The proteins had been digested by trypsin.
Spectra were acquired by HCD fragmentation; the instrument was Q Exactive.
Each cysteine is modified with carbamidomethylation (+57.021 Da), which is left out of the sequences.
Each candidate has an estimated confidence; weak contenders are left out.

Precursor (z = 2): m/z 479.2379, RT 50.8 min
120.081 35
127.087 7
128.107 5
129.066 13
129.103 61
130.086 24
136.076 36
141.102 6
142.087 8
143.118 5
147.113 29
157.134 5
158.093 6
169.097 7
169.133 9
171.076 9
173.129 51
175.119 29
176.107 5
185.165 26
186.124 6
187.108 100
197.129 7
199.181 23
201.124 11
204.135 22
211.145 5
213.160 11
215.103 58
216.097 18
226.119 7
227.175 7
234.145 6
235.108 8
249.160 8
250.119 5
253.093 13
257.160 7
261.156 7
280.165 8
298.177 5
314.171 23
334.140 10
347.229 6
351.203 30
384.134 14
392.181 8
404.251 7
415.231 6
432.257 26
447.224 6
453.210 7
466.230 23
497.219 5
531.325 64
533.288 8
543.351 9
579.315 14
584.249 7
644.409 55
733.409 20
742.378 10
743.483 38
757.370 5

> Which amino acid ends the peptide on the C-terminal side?
K, that is, lysine.

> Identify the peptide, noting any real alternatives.
TNYIDFGK
Conf.: 99%
Alternative assignments: nothing close

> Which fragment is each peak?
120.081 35 immonium F
127.087 7 n/a
128.107 5 n/a
129.066 13 n/a
129.103 61 y1-H2O
130.086 24 y1-NH3
136.076 36 immonium Y
141.102 6 n/a
142.087 8 n/a
143.118 5 n/a
147.113 29 y1
157.134 5 n/a
158.093 6 n/a
169.097 7 n/a
169.133 9 n/a
171.076 9 n/a
173.129 51 n/a
175.119 29 n/a
176.107 5 n/a
185.165 26 n/a
186.124 6 y2-H2O
187.108 100 y2-NH3
197.129 7 n/a
199.181 23 n/a
201.124 11 n/a
204.135 22 y2
211.145 5 n/a
213.160 11 n/a
215.103 58 n/a
216.097 18 b2
226.119 7 n/a
227.175 7 n/a
234.145 6 n/a
235.108 8 n/a
249.160 8 n/a
250.119 5 n/a
253.093 13 n/a
257.160 7 n/a
261.156 7 n/a
280.165 8 n/a
298.177 5 n/a
314.171 23 n/a
334.140 10 n/a
347.229 6 n/a
351.203 30 y3
384.134 14 n/a
392.181 8 int(YID)
404.251 7 n/a
415.231 6 n/a
432.257 26 n/a
447.224 6 n/a
453.210 7 n/a
466.230 23 y4
497.219 5 n/a
531.325 64 n/a
533.288 8 n/a
543.351 9 n/a
579.315 14 y5
584.249 7 n/a
644.409 55 n/a
733.409 20 n/a
742.378 10 y6
743.483 38 n/a
757.370 5 n/a

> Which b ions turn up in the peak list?
b2.

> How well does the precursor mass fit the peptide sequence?
Calc. m/z 479.2374, error +0.9 ppm.

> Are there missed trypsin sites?
No, none.

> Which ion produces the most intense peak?
m/z 187.108 corresponds to y2-NH3, i.e. the last 2 residues (GK), charge 1+ after loss of ammonia.